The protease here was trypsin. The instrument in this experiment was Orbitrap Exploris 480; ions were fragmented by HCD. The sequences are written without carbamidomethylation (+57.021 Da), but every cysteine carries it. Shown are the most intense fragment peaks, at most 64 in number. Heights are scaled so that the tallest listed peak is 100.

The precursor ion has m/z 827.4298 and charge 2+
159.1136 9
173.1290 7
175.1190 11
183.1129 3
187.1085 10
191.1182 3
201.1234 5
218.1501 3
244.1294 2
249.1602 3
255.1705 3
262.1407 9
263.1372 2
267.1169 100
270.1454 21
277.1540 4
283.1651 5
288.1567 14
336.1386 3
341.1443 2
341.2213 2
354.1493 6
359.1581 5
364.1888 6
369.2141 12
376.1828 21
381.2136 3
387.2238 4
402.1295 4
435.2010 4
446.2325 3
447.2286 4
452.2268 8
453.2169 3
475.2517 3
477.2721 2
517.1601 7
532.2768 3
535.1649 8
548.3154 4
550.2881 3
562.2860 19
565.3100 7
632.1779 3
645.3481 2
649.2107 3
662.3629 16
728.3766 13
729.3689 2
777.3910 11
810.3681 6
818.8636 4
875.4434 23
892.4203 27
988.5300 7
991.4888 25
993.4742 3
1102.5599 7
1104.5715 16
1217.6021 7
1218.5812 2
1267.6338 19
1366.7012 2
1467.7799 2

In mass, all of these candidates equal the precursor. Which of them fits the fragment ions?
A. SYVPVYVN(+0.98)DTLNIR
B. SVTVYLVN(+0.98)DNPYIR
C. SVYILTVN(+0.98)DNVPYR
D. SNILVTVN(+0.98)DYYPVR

Answer B: SVTVYLVN(+0.98)DNPYIR. Totals of matched b and y ions: 2 for A, 13 for B, 2 for C and 1 for D.

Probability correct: 0.99
Fragment assignments: 159.1136 -> a2, 175.1190 -> y1, 187.1085 -> b2, 270.1454 -> b3-H2O, 288.1567 -> b3, 364.1888 -> int(TVY), 369.2141 -> b4-H2O, 387.2238 -> b4, 477.2721 -> int(TVYL), 532.2768 -> b5-H2O, 548.3154 -> y4, 550.2881 -> b5, 662.3629 -> y5, 777.3910 -> y6, 892.4203 -> y7, 991.4888 -> y8, 1104.5715 -> y9, 1267.6338 -> y10, 1366.7012 -> y11